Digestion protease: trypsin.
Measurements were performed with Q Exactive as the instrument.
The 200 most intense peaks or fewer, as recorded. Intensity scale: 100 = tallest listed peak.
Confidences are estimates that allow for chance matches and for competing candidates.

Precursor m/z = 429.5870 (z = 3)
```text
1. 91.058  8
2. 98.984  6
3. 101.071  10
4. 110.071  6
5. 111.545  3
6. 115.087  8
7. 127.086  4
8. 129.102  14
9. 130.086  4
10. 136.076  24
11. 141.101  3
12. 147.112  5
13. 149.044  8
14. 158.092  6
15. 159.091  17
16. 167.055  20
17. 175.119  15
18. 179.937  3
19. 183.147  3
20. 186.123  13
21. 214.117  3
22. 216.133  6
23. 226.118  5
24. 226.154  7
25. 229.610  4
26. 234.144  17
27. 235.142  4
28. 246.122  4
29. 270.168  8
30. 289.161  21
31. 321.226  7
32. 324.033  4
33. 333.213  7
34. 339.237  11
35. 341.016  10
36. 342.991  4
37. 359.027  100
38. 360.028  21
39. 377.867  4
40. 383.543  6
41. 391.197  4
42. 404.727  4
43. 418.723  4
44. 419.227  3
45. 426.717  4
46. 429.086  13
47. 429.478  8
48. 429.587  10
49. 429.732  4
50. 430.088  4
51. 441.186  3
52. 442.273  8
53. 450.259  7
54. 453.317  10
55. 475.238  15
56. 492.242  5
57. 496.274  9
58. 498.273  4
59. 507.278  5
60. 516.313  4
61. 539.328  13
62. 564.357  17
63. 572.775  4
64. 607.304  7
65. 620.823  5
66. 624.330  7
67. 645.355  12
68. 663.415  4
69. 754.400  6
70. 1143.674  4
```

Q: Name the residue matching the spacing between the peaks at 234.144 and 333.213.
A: Spacing 99.069 -> valine (V), residue mass 99.068.

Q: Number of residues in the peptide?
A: Residue count: 11.

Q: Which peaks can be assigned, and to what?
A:
147.112  y1
234.144  y2
333.213  y3
496.274  y4
624.330  y5
226.154  b2
339.237  b3
663.415  b6
129.102  y1-H2O
130.086  y1-NH3
216.133  y2-H2O
607.304  y5-NH3
321.226  b3-H2O
429.587  precursor(3+)
391.197  int(VQY)
101.071  immonium Q
136.076  immonium Y

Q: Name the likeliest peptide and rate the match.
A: KPLPQVQYVSK
ID confidence: near certain, 99%

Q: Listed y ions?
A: y1, y2, y3, y4 and y5.

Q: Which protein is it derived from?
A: Uncharacterized protein (C3747_255g28, A0A2V2VQB6, Trypanosoma cruzi), residues 112 to 122; it is shared, with other genes numbering 1.

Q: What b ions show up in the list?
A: b2, b3 and b6.